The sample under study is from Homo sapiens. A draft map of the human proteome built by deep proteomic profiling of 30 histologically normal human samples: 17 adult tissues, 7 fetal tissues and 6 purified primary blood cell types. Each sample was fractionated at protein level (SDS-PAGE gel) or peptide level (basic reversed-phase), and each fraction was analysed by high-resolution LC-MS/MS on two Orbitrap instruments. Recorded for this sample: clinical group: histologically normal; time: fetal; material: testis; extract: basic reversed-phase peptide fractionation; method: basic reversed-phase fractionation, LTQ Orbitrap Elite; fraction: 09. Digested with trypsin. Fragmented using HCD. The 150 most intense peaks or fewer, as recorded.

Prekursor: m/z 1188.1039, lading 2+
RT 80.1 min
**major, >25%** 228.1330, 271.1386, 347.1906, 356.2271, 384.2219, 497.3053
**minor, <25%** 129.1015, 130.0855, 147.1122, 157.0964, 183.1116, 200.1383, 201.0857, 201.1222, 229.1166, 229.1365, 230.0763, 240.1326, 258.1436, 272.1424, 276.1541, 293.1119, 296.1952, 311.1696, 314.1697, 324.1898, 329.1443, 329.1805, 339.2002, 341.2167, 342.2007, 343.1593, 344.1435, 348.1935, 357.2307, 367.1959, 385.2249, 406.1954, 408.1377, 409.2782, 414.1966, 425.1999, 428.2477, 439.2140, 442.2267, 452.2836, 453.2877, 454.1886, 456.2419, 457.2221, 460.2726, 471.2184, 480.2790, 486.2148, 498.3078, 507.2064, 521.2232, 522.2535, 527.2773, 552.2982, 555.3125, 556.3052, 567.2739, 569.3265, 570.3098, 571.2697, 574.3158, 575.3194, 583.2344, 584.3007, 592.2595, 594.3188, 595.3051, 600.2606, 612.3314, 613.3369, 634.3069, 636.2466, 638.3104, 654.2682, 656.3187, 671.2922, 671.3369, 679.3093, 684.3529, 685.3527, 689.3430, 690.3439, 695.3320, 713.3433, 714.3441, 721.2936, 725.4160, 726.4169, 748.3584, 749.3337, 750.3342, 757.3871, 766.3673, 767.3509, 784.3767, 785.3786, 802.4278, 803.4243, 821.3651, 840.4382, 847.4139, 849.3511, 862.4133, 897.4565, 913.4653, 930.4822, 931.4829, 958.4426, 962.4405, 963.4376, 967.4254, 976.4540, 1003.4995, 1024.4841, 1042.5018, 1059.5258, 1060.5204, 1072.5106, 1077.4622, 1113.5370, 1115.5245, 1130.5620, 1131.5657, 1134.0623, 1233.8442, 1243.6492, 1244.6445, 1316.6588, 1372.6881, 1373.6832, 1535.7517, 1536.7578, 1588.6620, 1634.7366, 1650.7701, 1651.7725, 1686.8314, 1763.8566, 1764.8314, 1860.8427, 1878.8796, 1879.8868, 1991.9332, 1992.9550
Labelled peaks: 147.1122 y1; 276.1541 y2; 347.1906 y3; 460.2726 y4; 574.3158 y5; 689.3430 y6; 802.4278 y7; 930.4822 y8; 1059.5258 y9; 1130.5620 y10; 1243.6492 y11; 1372.6881 y12; 1535.7517 y13; 1650.7701 y14; 1763.8566 y15; 1878.8796 y16; 157.0964 b1; 271.1386 b2; 384.2219 b3; 497.3053 b4; 612.3314 b5; 725.4160 b6; 840.4382 b7; 1003.4995 b8; 1316.6588 b11; 130.0855 y1-NH3; 258.1436 y2-H2O; 329.1805 y3-H2O; 556.3052 y5-H2O; 671.3369 y6-H2O; 913.4653 y8-NH3; 1042.5018 y9-NH3; 1113.5370 y10-NH3; 367.1959 b3-NH3; 480.2790 b4-NH3; 594.3188 b5-H2O; 595.3051 b5-NH3; 1115.5245 b9-NH3; 129.1015 a1; 356.2271 a3; 200.1383 internal-NL-CO; 201.0857 internal-AE; 201.1222 internal-LD-CO; 228.1330 internal-NL; 229.1166 internal-LD; 230.0763 internal-DN; 293.1119 internal-YE; 314.1697 internal-ELA; 329.1443 internal-AEQ; 341.2167 internal-NLL; 342.2007 internal-LLD; 343.1593 internal-LDN; 344.1435 internal-DLD; 406.1954 internal-YEL; 408.1377 internal-DYE; 414.1966 internal-DNIA; 442.2267 internal-LAEQ; 456.2419 internal-NLLD; 471.2184 internal-QLDN; 486.2148 internal-EQLD; 507.2064 internal-DLDY; 521.2232 internal-LDYE; 229.1365 internal-NL iso1; 272.1424 b2 iso1; 348.1935 y3 iso1; 357.2307 a3 iso1; 385.2249 b3 iso1; 498.3078 b4 iso1; 575.3194 y5 iso1; 613.3369 b5 iso1; 690.3439 y6 iso1; 726.4169 b6 iso1; 803.4243 y7 iso1; 931.4829 y8 iso1; 1060.5204 y9 iso1; 1131.5657 y10 iso1; 1244.6445 y11 iso1; 1373.6832 y12 iso1; 1536.7578 y13 iso1; 1651.7725 y14 iso1; 1879.8868 y16 iso1
Best hit: (carb)-LNLLDLDYELAEQLDNIAEK, 99%
Mods: carbamylation on the N-terminus
Molecular formula: C104H167N25O38
Error: +1.2 ppm
Explained intensity: 80%
Backbone bonds with an ion: 19 of 19
From protein: Collagen alpha-3(VI) chain (COL6A3, P12111)
Location: 2008-2027
Observed mass: 2374.193 Da
Residues the ladder does not order: none